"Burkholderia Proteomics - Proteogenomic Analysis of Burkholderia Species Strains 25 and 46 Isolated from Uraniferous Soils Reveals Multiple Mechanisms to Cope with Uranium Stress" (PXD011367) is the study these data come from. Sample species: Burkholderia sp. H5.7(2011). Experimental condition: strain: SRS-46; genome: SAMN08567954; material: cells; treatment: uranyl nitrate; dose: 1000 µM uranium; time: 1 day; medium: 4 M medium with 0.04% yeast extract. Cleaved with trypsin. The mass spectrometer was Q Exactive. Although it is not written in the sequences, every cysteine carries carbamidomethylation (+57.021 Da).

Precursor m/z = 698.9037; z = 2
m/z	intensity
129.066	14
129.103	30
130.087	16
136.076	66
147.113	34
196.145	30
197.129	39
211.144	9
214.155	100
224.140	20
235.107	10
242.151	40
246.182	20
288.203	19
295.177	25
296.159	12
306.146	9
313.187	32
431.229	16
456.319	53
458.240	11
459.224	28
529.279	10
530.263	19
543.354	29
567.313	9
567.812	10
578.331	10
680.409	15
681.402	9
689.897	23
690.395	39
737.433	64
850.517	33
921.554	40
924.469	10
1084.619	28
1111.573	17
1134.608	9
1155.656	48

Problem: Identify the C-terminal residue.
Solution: That is lysine (K).

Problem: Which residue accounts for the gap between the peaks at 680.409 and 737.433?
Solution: The peaks are 57.024 apart, matching glycine (G) with residue mass 57.021.

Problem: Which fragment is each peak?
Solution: 129.103 y1-18 | 130.087 y1-17 | 136.076 imm Y | 147.113 y1 | 211.144 internal PL | 214.155 a2 | 224.140 b2-18 | 235.107 internal AY | 242.151 b2 | 246.182 y2 | 295.177 b3-18 | 296.159 b3-17 | 306.146 internal AYA | 313.187 b3 | 456.319 y4 | 458.240 b4-18 | 459.224 b4-17 | 529.279 b5-18 | 530.263 b5-17 | 543.354 y5 | 567.313 b11-18(2+) | 567.812 b11-18(2+) isotope | 578.331 y11(2+) | 680.409 y6 | 689.897 prec-18(2+) | 690.395 prec-17(2+) | 737.433 y7 | 850.517 y8 | 921.554 y9 | 1084.619 y10 | 1155.656 y11

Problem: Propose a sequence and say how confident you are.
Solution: QIAYAIGHSPLVK
Assignment confidence: 0.99
Other candidates: -

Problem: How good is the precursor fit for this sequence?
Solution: m/z (calc) = 698.9010; error = +3.9 ppm.